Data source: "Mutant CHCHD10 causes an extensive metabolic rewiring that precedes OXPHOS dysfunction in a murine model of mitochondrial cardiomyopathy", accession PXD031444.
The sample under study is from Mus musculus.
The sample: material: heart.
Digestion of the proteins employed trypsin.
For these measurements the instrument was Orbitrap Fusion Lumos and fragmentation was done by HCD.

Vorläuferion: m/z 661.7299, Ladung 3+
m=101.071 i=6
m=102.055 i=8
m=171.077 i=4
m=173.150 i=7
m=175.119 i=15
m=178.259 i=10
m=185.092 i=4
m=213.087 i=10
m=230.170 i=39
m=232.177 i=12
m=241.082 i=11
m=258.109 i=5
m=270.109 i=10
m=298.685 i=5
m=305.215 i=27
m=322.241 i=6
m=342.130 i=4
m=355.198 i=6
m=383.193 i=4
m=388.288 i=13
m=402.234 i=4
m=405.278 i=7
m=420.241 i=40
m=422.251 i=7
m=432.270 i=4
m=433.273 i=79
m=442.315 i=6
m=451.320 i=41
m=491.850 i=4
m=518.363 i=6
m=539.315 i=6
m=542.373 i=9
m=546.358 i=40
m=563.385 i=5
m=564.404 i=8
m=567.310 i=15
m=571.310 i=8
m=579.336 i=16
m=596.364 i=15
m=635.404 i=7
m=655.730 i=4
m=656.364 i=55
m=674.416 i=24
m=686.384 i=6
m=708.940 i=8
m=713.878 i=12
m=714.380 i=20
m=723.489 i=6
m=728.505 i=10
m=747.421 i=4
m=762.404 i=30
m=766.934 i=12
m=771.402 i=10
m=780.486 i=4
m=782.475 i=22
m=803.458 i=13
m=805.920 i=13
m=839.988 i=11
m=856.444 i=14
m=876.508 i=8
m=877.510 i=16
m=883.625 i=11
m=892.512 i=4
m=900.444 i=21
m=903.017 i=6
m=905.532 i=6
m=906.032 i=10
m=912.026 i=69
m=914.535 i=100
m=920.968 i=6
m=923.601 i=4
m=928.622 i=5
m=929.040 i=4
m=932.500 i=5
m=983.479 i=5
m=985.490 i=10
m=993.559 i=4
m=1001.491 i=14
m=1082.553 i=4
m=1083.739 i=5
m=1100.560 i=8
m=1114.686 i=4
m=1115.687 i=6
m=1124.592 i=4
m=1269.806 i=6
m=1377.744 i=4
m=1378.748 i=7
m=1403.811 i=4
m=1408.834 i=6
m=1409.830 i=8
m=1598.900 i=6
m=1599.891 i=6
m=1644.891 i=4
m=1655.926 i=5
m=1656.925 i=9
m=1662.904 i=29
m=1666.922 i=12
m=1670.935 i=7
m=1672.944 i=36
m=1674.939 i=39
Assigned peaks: 451.320 [y1 +K[TMTpro]], 883.625 [y2 +K[TMTpro]], 442.315 [y2(2+)], 491.850 [y3(2+) +V], 1083.739 [y4 +T], 542.373 [y4(2+)], 1269.806 [y6 +GE], 635.404 [y6(2+)], 708.940 [y7(2+) +F], 782.475 [y8(2+) +F], 420.241 [b1 +[TMTpro]-D], 567.310 [b2 +F], 714.380 [b3 +F], 771.402 [b4 +G], 900.444 [b5 +E], 1001.491 [b6 +T], 1100.560 [b7 +V], 766.934 [b8(2+) +K[TMTpro]], 983.479 [b6-H2O], 1082.553 [b7-H2O], 539.315 [a2], 686.384 [a3], 655.730 [precursor-H2O(3+)], 102.055 [immonium E], 305.215 [cleaved tag]
Likeliest peptide: [TMTpro]-DFFGETVK[TMTpro]K[TMTpro]
ID confidence: 0.99
PTMs: a TMTpro tag on the N-terminus, a TMTpro tag on K8 and a TMTpro tag on K9
Calculated monoisotopic mass: 1982.1658 Da
Explained intensity: 24%
Cleavages seen: 8 of 8
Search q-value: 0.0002
Protein: Glutathione S-transferase kappa 1 (Gstk1, Q9DCM2)
Residues: 86-94
Observed mass: 1982.168 Da
Apparently also in the isolation window: [TMTpro]-QLQEETSPDGIMTEALPPARR, 4+, precursor 661.60. Ions: 175.119 [y1], 546.358 [b2], 596.364 [y5], 674.416 [b3], 780.486 [y7], 803.458 [b4], 932.500 [b5]